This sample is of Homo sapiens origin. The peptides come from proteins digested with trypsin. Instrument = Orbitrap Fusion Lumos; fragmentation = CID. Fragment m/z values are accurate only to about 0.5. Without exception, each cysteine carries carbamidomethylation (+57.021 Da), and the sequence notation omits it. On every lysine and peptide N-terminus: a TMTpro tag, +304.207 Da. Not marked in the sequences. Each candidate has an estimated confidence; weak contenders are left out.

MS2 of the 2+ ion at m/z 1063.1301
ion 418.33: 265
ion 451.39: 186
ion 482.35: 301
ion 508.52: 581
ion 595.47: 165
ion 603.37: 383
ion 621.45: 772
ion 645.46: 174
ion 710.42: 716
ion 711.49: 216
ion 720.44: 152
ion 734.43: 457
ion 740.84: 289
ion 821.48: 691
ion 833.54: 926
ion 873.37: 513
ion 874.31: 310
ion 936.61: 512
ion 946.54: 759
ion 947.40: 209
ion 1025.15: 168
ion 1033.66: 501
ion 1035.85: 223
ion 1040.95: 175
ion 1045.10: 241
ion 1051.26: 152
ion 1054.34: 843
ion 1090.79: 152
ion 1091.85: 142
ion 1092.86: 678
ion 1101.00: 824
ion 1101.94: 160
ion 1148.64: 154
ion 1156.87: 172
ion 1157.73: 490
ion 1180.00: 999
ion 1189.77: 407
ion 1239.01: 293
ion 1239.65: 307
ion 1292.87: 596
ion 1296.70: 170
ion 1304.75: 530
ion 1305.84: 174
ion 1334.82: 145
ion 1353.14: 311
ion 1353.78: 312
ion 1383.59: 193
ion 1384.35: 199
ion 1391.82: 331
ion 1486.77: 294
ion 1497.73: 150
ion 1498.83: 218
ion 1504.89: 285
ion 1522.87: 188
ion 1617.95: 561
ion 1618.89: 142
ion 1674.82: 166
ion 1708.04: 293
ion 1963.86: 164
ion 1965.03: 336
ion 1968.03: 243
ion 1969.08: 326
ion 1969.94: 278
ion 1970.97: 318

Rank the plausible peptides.
LGQMVLSGVDTVLGK, near certain, 99%

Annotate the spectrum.
418.33 b1, 451.39 y1, 508.52 y2, 603.37 b3, 621.45 y3, 720.44 y4, 734.43 b4, 821.48 y5, 833.54 b5, 936.61 y6, 946.54 b6, 947.40 b6 isotope, 1033.66 b7, 1035.85 y7, 1054.34 p-H2O++, 1090.79 b8, 1092.86 y8, 1189.77 b9, 1292.87 y10, 1304.75 b10, 1305.84 b10 isotope, 1391.82 y11, 1486.77 b12-H2O, 1504.89 b12, 1522.87 y12, 1617.95 b13, 1618.89 b13 isotope, 1708.04 y14

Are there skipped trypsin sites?
No missed cleavages.